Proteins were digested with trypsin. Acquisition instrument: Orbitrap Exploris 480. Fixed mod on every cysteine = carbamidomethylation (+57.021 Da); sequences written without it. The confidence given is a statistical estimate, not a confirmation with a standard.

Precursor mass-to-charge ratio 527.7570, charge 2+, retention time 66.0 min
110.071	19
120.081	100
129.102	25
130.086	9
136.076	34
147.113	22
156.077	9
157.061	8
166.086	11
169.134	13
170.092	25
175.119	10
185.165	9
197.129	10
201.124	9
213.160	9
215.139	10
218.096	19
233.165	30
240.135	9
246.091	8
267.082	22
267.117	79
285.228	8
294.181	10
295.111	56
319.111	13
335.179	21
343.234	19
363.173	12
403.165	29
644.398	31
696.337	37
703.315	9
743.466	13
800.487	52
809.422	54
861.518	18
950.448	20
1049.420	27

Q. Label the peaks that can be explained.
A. y1 +K 147.113 | y2 +F 294.181 | y5 +CEL 696.337 | y6 +L 809.422 | b2 +NM 246.091 | y1-H2O 129.102 | y1-NH3 130.086 | a2 218.096 | LCE internal 403.165 | imm(F) 120.081

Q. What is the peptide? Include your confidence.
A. NMLCELFK [99%]

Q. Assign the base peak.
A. The signal at m/z 120.081 is annotated imm(F): the immonium ion of phenylalanine.

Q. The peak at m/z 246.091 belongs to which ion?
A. At m/z 246.091 the ion is b2, which denotes the first 2 residues (NM), charge 1+.

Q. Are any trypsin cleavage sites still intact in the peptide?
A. Missed cleavages: none.

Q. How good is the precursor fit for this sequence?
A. That is an error of +0.7 ppm, since the calculated m/z is 527.7566.